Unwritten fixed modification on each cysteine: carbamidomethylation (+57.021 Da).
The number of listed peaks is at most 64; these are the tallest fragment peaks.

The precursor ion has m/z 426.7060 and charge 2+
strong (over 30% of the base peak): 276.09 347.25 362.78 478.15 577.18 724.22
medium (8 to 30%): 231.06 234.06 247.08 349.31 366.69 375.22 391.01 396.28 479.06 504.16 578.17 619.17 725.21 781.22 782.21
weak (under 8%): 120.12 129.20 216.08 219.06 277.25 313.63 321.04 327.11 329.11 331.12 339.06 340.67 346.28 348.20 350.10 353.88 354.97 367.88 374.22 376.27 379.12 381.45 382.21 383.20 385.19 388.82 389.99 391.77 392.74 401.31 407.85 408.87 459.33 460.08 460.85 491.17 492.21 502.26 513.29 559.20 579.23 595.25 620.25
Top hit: AADYGVEK
Probability: 0.70
Lower-ranked matches: n/a
Observed mass: 851.397 Da
Assigned peaks: b5 (478.15), b6 (577.18), y2 (276.09), y3 (375.22), b6 M+1 (578.17), b5 M+1 (479.06), y7 (781.22), y7²⁺ (391.01), y7 M+1 (782.21), b6-H2O (559.20), y3 M+1 (376.27), b5-H2O (460.08), y5 (595.25)

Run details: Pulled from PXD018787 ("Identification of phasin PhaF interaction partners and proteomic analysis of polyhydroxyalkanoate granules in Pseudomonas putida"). The sample originates from Pseudomonas putida KT2440. Proteolysis: trypsin. Fragmentation: CID; instrument: LTQ Orbitrap Velos. Fragments were measured at unit resolution, so match them within 0.5 m/z.